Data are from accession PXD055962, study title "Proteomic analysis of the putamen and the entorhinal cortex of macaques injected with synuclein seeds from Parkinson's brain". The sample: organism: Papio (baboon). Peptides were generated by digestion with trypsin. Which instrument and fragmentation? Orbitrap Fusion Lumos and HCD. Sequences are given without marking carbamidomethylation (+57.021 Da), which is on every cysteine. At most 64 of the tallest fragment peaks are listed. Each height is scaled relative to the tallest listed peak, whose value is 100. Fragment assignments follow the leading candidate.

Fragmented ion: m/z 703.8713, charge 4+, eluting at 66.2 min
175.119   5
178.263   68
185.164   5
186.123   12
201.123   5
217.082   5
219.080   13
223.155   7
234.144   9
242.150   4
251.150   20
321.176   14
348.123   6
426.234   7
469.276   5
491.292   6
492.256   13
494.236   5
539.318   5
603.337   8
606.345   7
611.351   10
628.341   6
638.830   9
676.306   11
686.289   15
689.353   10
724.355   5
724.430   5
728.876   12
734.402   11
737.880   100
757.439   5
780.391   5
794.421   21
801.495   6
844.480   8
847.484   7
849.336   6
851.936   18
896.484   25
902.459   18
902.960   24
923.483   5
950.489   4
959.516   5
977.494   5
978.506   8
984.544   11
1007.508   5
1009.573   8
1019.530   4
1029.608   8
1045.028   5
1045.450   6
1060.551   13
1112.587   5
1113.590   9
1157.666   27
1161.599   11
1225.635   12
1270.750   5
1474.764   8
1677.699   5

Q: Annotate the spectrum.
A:
y(2) +SK	234.144
y(3) +S	321.176
y(6) +TAL	606.345
y(7) +Q	734.402
y(8) +I	847.484
y(9) +H	984.544
y(10) +E	1113.590
y(11) 2+ +Y	638.830
y(12) 2+ +T	689.353
y(13) +P	1474.764
y(13) 2+	737.880
y(13) 3+	492.256
y(14) 2+ +L	794.421
y(15) 2+ +D	851.936
y(16) 2+ +T	902.459
y(19) 2+ +GDL	1045.028
b(2) +GK	186.123
b(5) +PSV	469.276
b(7) +AA	611.351
b(8) +L	724.430
b(10) +GD	896.484
b(11) +L	1009.573
b(13) +TD	1225.635
y(13)-H2O 2+	728.876
y(17)-NH3 2+	950.489
y(18)-H2O 2+	1007.508
internal LS	201.123
internal TD	217.082
internal IQ	242.150
internal PSVAA	426.234
internal PSVAAL	539.318
y(16) 2+ isotope	902.960

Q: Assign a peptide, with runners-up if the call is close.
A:
#1 GKPSVAALGDLTDLPTYEHIQTALSSK | very high
Likely interfering peptide: HLQDLFAPLVVR/2 at m/z 704.41, with y(1) 175.119, b(2) 251.150, b(4) 494.236, y(7) 801.495, y(9) 1029.608, y(10) 1157.666, y(11) 1270.750